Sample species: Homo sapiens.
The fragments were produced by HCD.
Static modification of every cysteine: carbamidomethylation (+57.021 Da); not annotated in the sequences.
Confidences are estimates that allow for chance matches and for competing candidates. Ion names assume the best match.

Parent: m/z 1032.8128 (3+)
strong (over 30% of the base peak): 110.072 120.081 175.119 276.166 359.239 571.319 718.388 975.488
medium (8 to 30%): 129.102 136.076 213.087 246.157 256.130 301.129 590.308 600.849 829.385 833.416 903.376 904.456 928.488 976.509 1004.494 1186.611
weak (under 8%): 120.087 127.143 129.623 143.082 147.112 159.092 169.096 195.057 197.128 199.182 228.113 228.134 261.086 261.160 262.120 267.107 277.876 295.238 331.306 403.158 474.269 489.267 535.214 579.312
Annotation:
- 175.119: y1
- 246.157: y2
- 359.239: y3
- 474.269: y4
- 571.319: y5
- 718.388: y6
- 833.416: y7
- 904.456: y8
- 975.488: y9
- 261.086: b2-NH3
- 143.082: internal-AA
- 213.087: internal-PD
- 228.134: internal-NI
- 267.107: internal-HE
- 301.129: internal-YH
- 110.072: Imm-H
- 120.081: Imm-F
- 136.076: Imm-Y
Shortlist:
- NYGAYHSLEAIYHEMDNIAADFPDLAR | 0.90
PTMs: none; Error: +2.7 ppm; From protein: Carboxypeptidase A4 (CPA4, Q9UI42); Residues: 119-145; Taxon: Homo sapiens